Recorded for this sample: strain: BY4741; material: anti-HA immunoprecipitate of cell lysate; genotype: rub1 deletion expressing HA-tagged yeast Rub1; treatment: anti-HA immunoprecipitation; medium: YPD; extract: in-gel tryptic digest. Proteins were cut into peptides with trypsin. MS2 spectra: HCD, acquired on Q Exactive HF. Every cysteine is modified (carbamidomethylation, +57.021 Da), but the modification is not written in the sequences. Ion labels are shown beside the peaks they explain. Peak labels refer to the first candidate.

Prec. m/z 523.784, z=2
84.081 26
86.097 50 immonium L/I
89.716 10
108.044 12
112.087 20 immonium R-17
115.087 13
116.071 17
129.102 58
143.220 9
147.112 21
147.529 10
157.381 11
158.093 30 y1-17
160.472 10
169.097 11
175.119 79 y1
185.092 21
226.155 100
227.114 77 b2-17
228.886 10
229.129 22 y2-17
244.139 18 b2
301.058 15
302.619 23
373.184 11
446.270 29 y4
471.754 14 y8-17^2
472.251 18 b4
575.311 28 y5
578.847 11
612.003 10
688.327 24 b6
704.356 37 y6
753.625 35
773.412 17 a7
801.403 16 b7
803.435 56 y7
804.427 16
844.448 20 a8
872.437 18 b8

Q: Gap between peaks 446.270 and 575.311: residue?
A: The spacing comes out at 129.041. That corresponds to glutamate (E), residue mass 129.043.

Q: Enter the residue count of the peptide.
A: Peptide length = 9 residues.

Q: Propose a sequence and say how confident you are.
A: SRVEESLAR [very high]

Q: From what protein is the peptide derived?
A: NEDD8-activating enzyme E1 regulatory subunit (ULA1, Q12059), residues 339 to 347.

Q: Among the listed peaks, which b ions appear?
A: b2, b4, b6, b7 and b8.

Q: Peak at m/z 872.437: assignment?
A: The ion b8 accounts for m/z 872.437: the first 8 residues (SRVEESLA), charge 1+.